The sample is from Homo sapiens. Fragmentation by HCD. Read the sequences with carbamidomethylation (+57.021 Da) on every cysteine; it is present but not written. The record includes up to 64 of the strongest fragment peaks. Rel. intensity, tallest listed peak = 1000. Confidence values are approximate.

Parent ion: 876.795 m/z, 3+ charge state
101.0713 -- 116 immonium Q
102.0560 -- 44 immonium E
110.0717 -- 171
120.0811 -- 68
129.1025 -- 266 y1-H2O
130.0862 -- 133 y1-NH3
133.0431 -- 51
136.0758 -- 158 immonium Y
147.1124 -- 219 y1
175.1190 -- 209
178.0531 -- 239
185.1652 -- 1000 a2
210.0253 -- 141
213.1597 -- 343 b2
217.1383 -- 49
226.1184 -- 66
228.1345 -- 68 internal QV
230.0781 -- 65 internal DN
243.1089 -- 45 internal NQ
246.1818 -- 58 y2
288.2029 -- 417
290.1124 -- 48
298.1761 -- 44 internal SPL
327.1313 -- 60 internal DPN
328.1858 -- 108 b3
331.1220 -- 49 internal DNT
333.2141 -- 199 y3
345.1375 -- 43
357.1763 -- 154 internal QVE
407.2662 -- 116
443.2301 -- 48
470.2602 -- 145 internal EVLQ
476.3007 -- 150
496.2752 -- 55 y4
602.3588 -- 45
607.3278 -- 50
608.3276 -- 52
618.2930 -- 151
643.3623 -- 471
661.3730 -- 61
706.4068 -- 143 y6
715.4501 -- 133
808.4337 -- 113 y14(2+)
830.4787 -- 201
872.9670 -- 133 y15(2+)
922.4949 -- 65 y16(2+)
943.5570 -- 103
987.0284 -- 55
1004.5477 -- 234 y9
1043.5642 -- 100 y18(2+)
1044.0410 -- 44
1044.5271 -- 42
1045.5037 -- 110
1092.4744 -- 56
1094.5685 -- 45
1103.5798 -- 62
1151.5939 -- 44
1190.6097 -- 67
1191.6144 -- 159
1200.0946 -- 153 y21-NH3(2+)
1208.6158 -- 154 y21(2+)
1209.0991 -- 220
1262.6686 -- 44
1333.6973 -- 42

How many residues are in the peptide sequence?
Length: 23 residues.

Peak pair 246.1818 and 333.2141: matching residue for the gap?
The gap amounts to 87.0323; the matching residue is serine (S) at residue mass 87.0320.

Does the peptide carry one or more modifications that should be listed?
Nope.

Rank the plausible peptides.
LVDNTNQVEVLQRDPNSPLYSVK, probability 99%

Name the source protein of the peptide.
ATP-dependent RNA helicase DDX19A (DDX19A, Q9NUU7), residues 69 to 91 (other genes whose proteins hold it: 1).

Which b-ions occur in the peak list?
b2 and b3.